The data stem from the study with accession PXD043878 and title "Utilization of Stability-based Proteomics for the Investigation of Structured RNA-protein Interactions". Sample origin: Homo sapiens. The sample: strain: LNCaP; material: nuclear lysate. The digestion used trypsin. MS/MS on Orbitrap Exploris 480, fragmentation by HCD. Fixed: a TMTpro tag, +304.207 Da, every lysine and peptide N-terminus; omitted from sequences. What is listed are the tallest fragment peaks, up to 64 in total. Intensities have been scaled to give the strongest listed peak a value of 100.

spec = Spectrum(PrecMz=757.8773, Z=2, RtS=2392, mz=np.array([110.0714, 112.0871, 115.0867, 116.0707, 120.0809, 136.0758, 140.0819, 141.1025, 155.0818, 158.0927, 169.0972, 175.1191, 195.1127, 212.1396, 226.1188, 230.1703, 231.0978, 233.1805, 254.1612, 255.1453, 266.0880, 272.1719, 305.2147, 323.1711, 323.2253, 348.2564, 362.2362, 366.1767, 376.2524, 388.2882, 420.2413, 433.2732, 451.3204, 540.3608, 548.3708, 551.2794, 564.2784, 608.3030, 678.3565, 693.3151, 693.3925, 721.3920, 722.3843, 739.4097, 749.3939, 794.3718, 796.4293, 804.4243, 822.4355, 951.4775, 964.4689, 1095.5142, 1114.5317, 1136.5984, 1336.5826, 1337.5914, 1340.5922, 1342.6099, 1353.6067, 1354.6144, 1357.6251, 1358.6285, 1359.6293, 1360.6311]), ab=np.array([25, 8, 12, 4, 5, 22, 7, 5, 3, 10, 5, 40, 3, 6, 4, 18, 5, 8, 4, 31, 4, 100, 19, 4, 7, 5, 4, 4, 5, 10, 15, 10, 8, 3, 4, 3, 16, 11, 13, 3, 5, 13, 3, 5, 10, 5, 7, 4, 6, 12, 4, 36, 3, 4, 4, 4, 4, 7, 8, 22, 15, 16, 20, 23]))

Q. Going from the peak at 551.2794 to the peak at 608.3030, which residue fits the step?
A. Observed 57.0236, residue mass 57.0215, matched to glycine (G).

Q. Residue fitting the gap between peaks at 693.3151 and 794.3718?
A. Spacing 101.0567 -> threonine (T), residue mass 101.0477.

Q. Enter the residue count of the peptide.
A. Residue count: 10.

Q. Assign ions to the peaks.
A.
imm(R-NH3)	112.0871
imm(Y)	136.0758
y1-NH3	158.0927
y1	175.1191
internal TE	231.0978
y2-H2O	254.1612
y2-NH3	255.1453
y2	272.1719
tag ion	305.2147
b1	420.2413
b2	551.2794
y4	564.2784
b3	608.3030
y5	693.3151
a4	693.3925
b4	721.3920
y6	794.3718
b5-H2O	804.4243
b5	822.4355
b6	951.4775
y8	964.4689
y9	1095.5142
b7	1114.5317

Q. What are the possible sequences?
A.
1) DMGITEYEPR, firm, 99%

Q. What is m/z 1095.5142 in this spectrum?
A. The peak at m/z 1095.5142 is y9: the last 9 residues (MGITEYEPR), charge 1+.